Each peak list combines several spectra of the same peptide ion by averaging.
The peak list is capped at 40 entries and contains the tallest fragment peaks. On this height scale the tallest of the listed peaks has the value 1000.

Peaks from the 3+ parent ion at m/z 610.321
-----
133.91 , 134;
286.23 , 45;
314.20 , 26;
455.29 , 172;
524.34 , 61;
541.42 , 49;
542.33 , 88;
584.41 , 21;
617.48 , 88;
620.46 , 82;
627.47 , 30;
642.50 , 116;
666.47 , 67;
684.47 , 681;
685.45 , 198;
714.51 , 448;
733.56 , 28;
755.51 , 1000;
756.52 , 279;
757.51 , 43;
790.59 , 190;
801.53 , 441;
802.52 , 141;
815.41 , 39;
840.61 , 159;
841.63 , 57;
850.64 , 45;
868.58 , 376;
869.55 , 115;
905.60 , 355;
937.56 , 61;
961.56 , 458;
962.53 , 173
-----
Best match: ERGLIDALC(+57.02)SPDELIK
Posterior probability: 99%
Mods: carbamidomethylation on C9
Molecular formula: C78H133N21O27S
Explained intensity: 75%
Bond coverage: 7 of 15
Peak identities: 755.51 is b7, 684.47 is b6, 961.56 is y8, 714.51 is y6, 801.53 is y7, 868.58 is b8, 756.52 is b7 M+1, 685.45 is b6 M+1, 962.53 is y8 M+1, 840.61 is a8, 802.52 is y7 M+1, 869.55 is b8 M+1, 617.48 is y5, 666.47 is b6-H2O, 541.42 is a5, 286.23 is b2

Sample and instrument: Sample organism: Zea mays. The technique used to fragment the peptides was HCD. Fragment m/z values are accurate only to about 0.5.